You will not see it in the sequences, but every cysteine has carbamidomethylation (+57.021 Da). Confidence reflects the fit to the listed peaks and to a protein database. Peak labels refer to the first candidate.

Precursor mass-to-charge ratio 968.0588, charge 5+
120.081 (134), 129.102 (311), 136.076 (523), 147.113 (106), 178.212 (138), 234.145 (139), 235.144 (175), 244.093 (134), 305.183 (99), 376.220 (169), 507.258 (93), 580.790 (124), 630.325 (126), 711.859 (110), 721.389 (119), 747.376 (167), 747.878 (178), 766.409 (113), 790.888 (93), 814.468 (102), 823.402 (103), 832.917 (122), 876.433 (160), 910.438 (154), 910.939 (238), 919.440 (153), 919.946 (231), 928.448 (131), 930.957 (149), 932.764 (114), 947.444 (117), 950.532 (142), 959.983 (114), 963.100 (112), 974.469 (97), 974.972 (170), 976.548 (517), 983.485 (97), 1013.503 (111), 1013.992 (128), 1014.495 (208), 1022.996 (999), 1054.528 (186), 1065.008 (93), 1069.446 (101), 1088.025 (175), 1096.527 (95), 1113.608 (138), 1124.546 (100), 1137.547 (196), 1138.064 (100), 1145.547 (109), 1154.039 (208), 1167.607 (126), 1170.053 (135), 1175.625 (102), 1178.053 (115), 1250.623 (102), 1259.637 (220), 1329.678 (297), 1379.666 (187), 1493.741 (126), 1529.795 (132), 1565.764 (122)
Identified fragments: y1+ 147.113, y2+ 234.145, y3+ 305.183, y4+ 376.220, y7+ 766.409, y9+ 976.548, y10+ 1113.608, y12+ 1329.678, y14+ 1529.795, y17++ 930.957, y18++ 974.469, y19++ 1022.996, b8+ 1013.503, b8++ 507.258, b9++ 580.790, b10+ 1259.637, b10++ 630.325, b11++ 711.859, b12+ 1493.741, b13++ 790.888, b16++ 928.448, b19++ 1088.025, y1-H2O+ 129.102, y19-H2O++ 1013.992, b16-H2O++ 919.440, a2+ 235.144, int. EN 244.093, imm F 120.081, imm Y 136.076, b16-H2O++ 13C 919.946, y18++ 13C 974.972, y19-H2O++ 13C 1014.495
Match: VYKENIEHFVYASTSSVYGINENM[Oxidation]PSSEDSITDHPLNLYAASK, 99%
Theoretical neutral mass: 4835.2549 Da; Precursor error: +0.6 ppm; Matched intensity: 60%; Bond coverage: 20 of 42; Observed mass: 4835.258 Da; Residues the ladder does not order: V1-H8, T14-S16, V17-G19, I20-M24, S27-D29, S30-I31, T32-D33, P35-L36, N37-Y39

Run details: Biological source: Borreliella burgdorferi. Sample details: run type: fraction series; strain: B31-5A4; extract: total proteome, high pH reversed-phase fractionation; fraction: fraction 6.